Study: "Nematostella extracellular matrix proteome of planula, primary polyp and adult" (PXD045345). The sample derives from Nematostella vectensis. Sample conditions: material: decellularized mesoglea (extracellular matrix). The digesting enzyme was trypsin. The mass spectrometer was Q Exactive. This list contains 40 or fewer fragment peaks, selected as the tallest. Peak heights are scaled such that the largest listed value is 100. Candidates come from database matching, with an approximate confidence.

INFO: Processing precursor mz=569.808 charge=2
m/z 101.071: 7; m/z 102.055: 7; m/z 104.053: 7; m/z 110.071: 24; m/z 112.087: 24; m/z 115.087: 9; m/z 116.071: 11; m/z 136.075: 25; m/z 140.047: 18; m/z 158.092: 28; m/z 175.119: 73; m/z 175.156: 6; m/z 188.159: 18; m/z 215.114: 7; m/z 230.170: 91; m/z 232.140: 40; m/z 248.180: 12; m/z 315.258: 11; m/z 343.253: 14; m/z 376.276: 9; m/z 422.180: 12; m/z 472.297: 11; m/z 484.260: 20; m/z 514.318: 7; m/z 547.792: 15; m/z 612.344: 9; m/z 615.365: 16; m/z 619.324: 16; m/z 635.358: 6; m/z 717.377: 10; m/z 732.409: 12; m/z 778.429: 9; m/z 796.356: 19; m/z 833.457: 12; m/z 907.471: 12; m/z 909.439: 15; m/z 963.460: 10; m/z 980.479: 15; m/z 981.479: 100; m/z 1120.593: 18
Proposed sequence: (+229.16)-SSGGTLTMR [fairly high, 90%]
PTMs: a TMT 6/10/11-plex tag on the N-terminus
Calculated monoisotopic mass: 1137.6015 Da
Share of listed intensity explained: 35%
Species: Nematostella vectensis
Neutral mass: 1137.601 Da
Matched peaks: M immonium (104.05), R-NH3 immonium (112.09), y1-NH3 (158.09), y1 (175.12), cleaved tag (230.17), b5 (619.32), y7-H2O (717.38), b6 (732.41), b7 (833.46)